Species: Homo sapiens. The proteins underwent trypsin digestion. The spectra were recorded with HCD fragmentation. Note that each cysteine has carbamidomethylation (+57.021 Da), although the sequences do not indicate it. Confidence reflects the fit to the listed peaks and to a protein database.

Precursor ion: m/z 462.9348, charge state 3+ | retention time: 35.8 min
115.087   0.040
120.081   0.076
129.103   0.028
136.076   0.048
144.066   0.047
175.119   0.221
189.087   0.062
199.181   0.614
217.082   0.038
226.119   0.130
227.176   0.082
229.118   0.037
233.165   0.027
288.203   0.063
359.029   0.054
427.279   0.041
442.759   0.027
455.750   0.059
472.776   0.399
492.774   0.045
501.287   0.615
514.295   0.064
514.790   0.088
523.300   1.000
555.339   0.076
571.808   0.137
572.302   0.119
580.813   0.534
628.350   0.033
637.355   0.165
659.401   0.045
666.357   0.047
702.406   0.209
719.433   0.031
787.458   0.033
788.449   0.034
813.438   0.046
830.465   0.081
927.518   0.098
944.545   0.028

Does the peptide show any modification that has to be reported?
The answer is no.

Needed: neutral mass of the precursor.
The value is 1385.783 Da, the product of (m/z − 1.00728) and 3.

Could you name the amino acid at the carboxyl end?
It is arginine (R).

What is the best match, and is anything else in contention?
1) IIDTPQFQRLR [very high]

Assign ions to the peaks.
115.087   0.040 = ?
120.081   0.076 = imm. F
129.103   0.028 = ?
136.076   0.048 = ?
144.066   0.047 = ?
175.119   0.221 = y1
189.087   0.062 = internal DT-28
199.181   0.614 = a2
217.082   0.038 = internal DT
226.119   0.130 = internal PQ
227.176   0.082 = b2
229.118   0.037 = internal ID
233.165   0.027 = ?
288.203   0.063 = y2
359.029   0.054 = ?
427.279   0.041 = y3-17
442.759   0.027 = ?
455.750   0.059 = ?
472.776   0.399 = y7^2
492.774   0.045 = ?
501.287   0.615 = ?
514.295   0.064 = y8-18^2
514.790   0.088 = y8-17^2
523.300   1.000 = y8^2
555.339   0.076 = y4-17
571.808   0.137 = y9-18^2
572.302   0.119 = y9-17^2
580.813   0.534 = y9^2
628.350   0.033 = y10-18^2
637.355   0.165 = y10^2
659.401   0.045 = ?
666.357   0.047 = ?
702.406   0.209 = y5-17
719.433   0.031 = y5
787.458   0.033 = ?
788.449   0.034 = ?
813.438   0.046 = ?
830.465   0.081 = y6-17
927.518   0.098 = y7-17
944.545   0.028 = y7